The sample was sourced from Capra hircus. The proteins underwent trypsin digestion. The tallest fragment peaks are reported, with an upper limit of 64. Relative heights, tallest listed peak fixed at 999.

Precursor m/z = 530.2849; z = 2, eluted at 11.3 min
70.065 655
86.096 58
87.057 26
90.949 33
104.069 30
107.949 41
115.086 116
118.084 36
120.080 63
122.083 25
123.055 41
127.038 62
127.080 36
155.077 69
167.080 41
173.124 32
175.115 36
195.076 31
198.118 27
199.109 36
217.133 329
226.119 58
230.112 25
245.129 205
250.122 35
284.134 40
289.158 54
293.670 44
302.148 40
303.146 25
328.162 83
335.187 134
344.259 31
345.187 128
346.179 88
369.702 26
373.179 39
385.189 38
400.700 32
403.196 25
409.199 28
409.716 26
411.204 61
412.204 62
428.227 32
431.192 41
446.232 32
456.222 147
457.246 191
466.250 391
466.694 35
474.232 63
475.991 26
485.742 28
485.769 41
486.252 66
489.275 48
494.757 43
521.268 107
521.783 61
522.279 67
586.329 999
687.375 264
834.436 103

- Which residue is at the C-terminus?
  R, that is, arginine.

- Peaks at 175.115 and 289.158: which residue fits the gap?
  The match is asparagine (N): gap 114.043, residue mass 114.043.

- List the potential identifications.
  {"AGPFTPTVNR": 0.99}

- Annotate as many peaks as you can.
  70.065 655 imm. P
86.096 58 unassigned
87.057 26 unassigned
90.949 33 unassigned
104.069 30 unassigned
107.949 41 unassigned
115.086 116 unassigned
118.084 36 unassigned
120.080 63 imm. F
122.083 25 unassigned
123.055 41 unassigned
127.038 62 unassigned
127.080 36 unassigned
155.077 69 unassigned
167.080 41 unassigned
173.124 32 unassigned
175.115 36 y1+
195.076 31 unassigned
198.118 27 unassigned
199.109 36 unassigned
217.133 329 int PF-CO
226.119 58 b3+
230.112 25 unassigned
245.129 205 int PF
250.122 35 unassigned
284.134 40 unassigned
289.158 54 y2+
293.670 44 y5++
302.148 40 int GPF
303.146 25 unassigned
328.162 83 unassigned
335.187 134 y6-H2O++
344.259 31 unassigned
345.187 128 a4+
346.179 88 unassigned
369.702 26 unassigned
373.179 39 b4+
385.189 38 unassigned
400.700 32 unassigned
403.196 25 int GPFT
409.199 28 unassigned
409.716 26 unassigned
411.204 61 unassigned
412.204 62 unassigned
428.227 32 unassigned
431.192 41 unassigned
446.232 32 unassigned
456.222 147 b5-H2O+
457.246 191 y8-H2O++
466.250 391 y8++
466.694 35 unassigned
474.232 63 b5+
475.991 26 unassigned
485.742 28 unassigned
485.769 41 y9-H2O++
486.252 66 y9-NH3++
489.275 48 y4+
494.757 43 y9++
521.268 107 precursor-H2O++
521.783 61 unassigned
522.279 67 unassigned
586.329 999 y5+
687.375 264 y6+
834.436 103 y7+

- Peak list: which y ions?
  y1, y2, y4, y5, y6, y7, y8 and y9.

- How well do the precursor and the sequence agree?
  Calculated m/z 530.2827 implies an error of +4.1 ppm.

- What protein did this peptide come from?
  Alpha-S2-casein (CSN1S2, P33049), residues 132 to 141 (shared; other genes: 1).

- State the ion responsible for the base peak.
  The peak at m/z 586.329 belongs to y5+, i.e. the last 5 residues (PTVNR), charge 1+.